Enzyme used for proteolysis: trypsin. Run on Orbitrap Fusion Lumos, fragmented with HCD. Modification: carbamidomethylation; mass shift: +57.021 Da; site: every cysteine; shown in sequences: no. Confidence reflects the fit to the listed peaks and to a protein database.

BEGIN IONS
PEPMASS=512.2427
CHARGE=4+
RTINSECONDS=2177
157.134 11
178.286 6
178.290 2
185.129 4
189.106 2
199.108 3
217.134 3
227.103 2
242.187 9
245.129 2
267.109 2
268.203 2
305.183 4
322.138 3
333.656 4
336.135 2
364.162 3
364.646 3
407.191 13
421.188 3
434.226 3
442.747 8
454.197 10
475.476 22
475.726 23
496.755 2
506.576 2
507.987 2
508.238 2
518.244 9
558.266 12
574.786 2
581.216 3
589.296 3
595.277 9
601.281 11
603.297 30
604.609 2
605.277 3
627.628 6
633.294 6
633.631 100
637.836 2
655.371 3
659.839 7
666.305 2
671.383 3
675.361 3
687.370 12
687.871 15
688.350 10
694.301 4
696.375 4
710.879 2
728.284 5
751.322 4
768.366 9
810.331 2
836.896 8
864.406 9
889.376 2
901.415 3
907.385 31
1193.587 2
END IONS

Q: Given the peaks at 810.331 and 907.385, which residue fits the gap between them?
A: The gap amounts to 97.054; the matching residue is proline (P) at residue mass 97.053.

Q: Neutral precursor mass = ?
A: It comes to 2044.942 Da, via (m/z − 1.00728) × 4.

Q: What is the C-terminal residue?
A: Lysine (K).

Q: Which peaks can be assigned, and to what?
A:
PE-CO internal: 199.108
a2: 217.134
PE internal: 227.103
IK internal: 242.187
b2: 245.129
EH internal: 267.109
y3: 305.183
b5++: 336.135
PEH internal: 364.162
b6++: 364.646
b7++: 421.188
y4: 434.226
y8++: 454.197
y17++++: 475.476
y17++++ isotope: 475.726
prec-NH3++++: 507.987
prec-NH3++++ isotope: 508.238
y9++: 518.244
y15+++: 558.266
y10++: 574.786
PEHCG internal: 581.216
y16+++: 601.281
y11++: 603.297
y17+++: 633.631
y12++: 659.839
y13++: 688.350
PEHCGI internal: 694.301
b6: 728.284
y14++: 768.366
y7: 810.331
y15++: 836.896
y8-H2O: 889.376
y16++: 901.415
y8: 907.385

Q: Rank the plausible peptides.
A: FPEHCGIGIKPCSEEGTK
Probability correct: 99%
Close rivals: none